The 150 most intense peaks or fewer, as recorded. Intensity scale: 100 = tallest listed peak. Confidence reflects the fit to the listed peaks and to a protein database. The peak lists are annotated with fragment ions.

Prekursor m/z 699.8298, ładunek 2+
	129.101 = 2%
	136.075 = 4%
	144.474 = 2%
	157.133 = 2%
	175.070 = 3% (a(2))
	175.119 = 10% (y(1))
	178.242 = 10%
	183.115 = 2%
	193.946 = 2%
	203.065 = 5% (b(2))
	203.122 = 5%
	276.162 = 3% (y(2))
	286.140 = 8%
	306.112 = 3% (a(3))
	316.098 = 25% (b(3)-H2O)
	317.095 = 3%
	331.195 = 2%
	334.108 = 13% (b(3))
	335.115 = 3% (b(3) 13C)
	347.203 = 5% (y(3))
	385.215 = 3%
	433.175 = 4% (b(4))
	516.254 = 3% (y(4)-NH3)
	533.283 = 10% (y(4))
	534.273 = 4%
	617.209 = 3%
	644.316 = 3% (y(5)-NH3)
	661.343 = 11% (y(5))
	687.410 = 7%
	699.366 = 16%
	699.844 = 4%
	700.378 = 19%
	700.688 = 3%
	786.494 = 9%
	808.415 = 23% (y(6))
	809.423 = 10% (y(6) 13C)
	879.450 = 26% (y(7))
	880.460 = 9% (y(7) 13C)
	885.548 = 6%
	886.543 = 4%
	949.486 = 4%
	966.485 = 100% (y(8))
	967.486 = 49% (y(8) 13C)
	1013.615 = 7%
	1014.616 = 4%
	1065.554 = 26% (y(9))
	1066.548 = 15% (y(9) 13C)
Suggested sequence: DSMVSAFQWATR [confident, 99%]
Modifications: none
Calculated monoisotopic mass: 1397.6398 Da
Matched intensity: 72%
Neutral mass: 1397.645 Da
Residues whose order the peaks leave open: D1-S2

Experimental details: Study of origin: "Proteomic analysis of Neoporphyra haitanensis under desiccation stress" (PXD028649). The sample was sourced from Pyropia haitanensis. The sample was digested using trypsin. These are HCD spectra acquired on Orbitrap Fusion Lumos.